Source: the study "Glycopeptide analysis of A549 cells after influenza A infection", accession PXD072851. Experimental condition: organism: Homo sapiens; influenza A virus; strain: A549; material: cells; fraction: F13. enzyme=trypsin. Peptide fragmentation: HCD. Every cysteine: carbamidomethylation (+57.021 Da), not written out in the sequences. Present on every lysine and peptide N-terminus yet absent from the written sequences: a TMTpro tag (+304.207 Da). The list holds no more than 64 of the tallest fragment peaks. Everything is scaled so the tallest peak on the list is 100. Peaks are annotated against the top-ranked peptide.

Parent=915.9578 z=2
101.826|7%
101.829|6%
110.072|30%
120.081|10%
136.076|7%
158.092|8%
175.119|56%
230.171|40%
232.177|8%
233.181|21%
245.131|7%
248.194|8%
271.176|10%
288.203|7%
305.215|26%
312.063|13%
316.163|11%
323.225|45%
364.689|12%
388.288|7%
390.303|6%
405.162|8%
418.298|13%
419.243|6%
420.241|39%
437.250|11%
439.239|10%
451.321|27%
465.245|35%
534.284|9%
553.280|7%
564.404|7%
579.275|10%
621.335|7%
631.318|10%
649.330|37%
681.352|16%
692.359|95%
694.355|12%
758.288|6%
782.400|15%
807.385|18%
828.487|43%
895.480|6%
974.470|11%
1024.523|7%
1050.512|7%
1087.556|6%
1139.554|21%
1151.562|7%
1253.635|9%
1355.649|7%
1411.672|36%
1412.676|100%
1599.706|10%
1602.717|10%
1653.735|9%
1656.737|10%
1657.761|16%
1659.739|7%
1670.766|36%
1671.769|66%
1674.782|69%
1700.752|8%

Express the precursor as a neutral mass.
1829.901 Da, obtained as 2 × (m/z − 1.00728).

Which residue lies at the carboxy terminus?
Arginine, written R.

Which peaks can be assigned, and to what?
175.119 → y1 +R
288.203 → y2 +L
419.243 → y3 +M
579.275 → y4 +C
692.359 → y5 +I
807.385 → y6 +D
1411.672 → y12
420.241 → b1 +D
534.284 → b3 +GG
681.352 → b4 +F
782.400 → b5 +T
895.480 → b6 +L
1024.523 → b7 +E
1139.554 → b8 +D
1412.676 → b10 +IC
158.092 → y1-NH3
271.176 → y2-NH3
245.131 → internal ML
405.162 → internal ICM
120.081 → imm. F
305.215 → intact tag

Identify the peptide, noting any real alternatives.
* DGGFTLEDICMLR, confident, 99%

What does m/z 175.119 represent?
Ion y1 is the peak at m/z 175.119: the last residue (R), charge 1+.

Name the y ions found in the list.
y1, y2, y3, y4, y5, y6 and y12.

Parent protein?
Phosphatidylinositol-3,5-bisphosphate 3-phosphatase MTMR14 (MTMR14, Q8NCE2, Homo sapiens), residues 420 to 432.